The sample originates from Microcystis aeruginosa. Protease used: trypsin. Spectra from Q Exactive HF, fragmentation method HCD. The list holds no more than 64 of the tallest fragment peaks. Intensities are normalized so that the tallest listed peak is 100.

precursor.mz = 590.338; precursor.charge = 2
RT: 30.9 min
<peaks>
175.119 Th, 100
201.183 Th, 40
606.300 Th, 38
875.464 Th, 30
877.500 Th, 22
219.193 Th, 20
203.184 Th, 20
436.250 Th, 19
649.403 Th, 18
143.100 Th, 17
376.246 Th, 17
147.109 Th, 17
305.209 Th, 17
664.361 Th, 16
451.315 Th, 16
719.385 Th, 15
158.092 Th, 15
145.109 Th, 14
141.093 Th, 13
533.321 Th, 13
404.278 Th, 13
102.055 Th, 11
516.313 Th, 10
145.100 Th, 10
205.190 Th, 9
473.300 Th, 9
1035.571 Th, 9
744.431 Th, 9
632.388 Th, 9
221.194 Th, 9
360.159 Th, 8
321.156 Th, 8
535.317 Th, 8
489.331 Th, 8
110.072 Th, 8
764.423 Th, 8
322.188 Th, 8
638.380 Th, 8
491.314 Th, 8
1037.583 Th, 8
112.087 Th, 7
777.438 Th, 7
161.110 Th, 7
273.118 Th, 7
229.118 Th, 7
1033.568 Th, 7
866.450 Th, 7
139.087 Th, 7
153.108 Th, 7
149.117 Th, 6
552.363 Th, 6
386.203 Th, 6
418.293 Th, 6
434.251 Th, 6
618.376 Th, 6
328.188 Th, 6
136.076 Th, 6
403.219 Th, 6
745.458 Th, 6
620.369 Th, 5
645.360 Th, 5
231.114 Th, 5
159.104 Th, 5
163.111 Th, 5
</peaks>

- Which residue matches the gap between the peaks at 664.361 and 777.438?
  A residue mass of 113.084, that of leucine or isoleucine (L/I), matches the observed gap of 113.077.

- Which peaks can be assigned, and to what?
  175.119 y1, 436.250 b1, 305.209 intact tag, 664.361 b3, 158.092 y1-NH3, 102.055 immonium E, 516.313 y4, 744.431 y6, 535.317 b2, 112.087 immonium R-NH3, 777.438 b4, 273.118 y2-NH3, 386.203 y3-NH3, 645.360 y5

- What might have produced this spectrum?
  [iTRAQ8plex]-MVEILDR
Chance of being right: 0.98

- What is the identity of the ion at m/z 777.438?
  What appears at m/z 777.438 is b4, namely the first 4 residues (MVEI), charge 1+.